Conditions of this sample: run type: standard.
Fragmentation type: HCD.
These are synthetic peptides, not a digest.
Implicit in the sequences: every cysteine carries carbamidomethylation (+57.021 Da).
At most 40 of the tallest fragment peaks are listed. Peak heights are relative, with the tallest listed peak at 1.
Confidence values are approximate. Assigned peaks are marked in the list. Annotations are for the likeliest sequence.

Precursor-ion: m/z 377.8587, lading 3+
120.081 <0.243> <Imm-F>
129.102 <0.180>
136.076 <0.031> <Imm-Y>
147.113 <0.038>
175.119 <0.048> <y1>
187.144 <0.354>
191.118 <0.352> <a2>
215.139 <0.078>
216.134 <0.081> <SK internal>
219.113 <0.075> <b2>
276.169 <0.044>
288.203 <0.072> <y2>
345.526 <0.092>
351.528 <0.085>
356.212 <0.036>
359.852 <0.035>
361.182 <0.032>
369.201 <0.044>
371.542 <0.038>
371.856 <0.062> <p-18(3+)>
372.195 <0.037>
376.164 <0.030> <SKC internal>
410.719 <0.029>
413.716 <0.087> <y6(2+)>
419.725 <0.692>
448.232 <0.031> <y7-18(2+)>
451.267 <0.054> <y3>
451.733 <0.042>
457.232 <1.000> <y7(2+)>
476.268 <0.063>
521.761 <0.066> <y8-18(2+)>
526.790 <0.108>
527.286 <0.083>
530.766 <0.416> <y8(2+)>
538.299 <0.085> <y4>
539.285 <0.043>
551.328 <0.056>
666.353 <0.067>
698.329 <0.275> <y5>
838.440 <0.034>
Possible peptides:
#1 AFSKCSYLR - near certain, 99%
Elemental formula: C50H78N14O14S | Monoisotopic mass: 1130.5543 Da | Error: +0.0 ppm | Backbone bonds with an ion: 8 of 8